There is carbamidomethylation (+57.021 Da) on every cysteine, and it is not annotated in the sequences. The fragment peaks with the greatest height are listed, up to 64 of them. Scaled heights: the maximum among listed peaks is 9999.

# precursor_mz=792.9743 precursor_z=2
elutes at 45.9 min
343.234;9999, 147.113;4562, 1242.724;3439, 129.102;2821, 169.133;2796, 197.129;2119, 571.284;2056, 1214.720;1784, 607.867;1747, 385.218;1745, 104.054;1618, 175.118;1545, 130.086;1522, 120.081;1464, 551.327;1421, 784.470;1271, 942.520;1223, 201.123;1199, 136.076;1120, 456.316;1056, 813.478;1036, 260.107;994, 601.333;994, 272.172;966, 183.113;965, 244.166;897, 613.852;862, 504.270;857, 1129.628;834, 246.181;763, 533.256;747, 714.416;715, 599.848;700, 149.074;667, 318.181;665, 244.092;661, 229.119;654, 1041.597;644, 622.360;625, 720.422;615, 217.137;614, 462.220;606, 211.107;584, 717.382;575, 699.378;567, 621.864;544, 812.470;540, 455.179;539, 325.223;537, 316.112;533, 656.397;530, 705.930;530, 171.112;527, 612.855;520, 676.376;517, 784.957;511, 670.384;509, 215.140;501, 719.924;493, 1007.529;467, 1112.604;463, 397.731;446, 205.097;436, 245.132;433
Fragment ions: 147.113 (y1 +K), 246.181 (y2 +V), 343.234 (y3 +P), 456.316 (y4 +L), 385.218 (b3 +RLD), 571.284 (b5 +AD), 699.378 (b6 +K), 812.470 (b7 +I), 1129.628 (b10 +FGL), 1242.724 (b11 +L), 621.864 (b11^2+), 670.384 (b12^2+ +P), 719.924 (b13^2+ +V), 129.102 (y1-H2O), 130.086 (y1-NH3), 325.223 (y3-H2O), 397.731 (b7-H2O^2+), 1112.604 (b10-NH3), 612.855 (b11-H2O^2+), 1214.720 (a11), 784.470 (precursor-NH3^2+), 169.133 (internal PV-CO), 171.112 (internal GL), 197.129 (internal PV), 201.123 (internal LD-CO), 205.097 (internal FG), 229.119 (internal LD), 318.181 (internal IFG), 120.081 (immonium F), 622.360 (b11^2+ isotope), 720.422 (b13^2+ isotope)
Candidates, best first:
- RLDADKIFGLLPVK (very high)
Modified residues: none
Monoisotopic mass: 1583.9399 Da
Precursor mass error: -3.7 ppm
Explained intensity: 64%
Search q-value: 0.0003
Protein's organism: Salmo salar
Precursor neutral mass: 1583.934 Da
Order not fixed by the main ion series: R1-D3, A4-D5, F8-L10

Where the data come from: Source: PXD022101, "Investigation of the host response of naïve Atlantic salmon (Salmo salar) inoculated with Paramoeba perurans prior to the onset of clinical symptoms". Organism of origin: Salmo salar. Cleavage enzyme: trypsin. Mass spectrometer Q Exactive, fragmentation HCD.